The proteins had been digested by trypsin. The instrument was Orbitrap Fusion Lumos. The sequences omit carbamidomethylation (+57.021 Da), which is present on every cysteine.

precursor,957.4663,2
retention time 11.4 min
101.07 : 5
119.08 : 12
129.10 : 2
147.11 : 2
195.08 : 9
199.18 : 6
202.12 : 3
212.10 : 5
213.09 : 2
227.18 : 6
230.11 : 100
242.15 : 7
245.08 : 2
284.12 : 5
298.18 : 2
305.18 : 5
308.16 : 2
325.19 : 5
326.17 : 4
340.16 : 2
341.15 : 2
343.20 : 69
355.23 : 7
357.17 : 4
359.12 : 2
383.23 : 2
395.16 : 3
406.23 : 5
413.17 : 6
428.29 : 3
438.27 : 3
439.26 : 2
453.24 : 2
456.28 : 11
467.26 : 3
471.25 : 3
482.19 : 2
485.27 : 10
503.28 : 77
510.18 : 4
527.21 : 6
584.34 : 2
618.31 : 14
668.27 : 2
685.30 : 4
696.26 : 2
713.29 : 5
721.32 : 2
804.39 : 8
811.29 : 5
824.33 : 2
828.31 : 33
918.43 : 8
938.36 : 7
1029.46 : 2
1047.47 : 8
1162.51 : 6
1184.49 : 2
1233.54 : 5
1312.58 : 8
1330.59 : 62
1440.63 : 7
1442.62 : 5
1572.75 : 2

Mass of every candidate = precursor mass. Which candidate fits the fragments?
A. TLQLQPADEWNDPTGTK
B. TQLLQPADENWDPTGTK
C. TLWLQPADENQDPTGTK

Pick B, TQLLQPADENWDPTGTK. The b and y ions that match come to 13 for A, 15 for B and 5 for C.

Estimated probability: 0.99
Fragment annotation: {"b2": 230.11, "y5": 503.28, "b3": 343.20, "y12": 1330.59, "y6": 618.31, "b4": 456.28, "y5-H2O": 485.27, "y8": 918.43, "y9": 1047.47, "y12-H2O": 1312.58, "y7": 804.39, "internal QL": 242.15, "y13-H2O": 1440.63, "internal QLL": 355.23, "internal LL-CO": 199.18, "internal LL": 227.18, "internal PADE": 413.17, "internal PADEN": 527.21, "y10": 1162.51, "b3-H2O": 325.19, "b2-H2O": 212.10, "y3": 305.18, "Q immonium": 101.07, "internal PAD": 284.12, "internal PADENW": 713.29, "y11": 1233.54, "y4": 406.23, "internal PTGT": 357.17, "b3-NH3": 326.17, "a2": 202.12, "b4-H2O": 438.27, "a4": 428.29, "b2-NH3": 213.09, "y9-H2O": 1029.46, "internal DEN": 359.12, "b4-NH3": 439.26, "y1-H2O": 129.10, "y1": 147.11, "internal DE": 245.08, "b5": 584.34}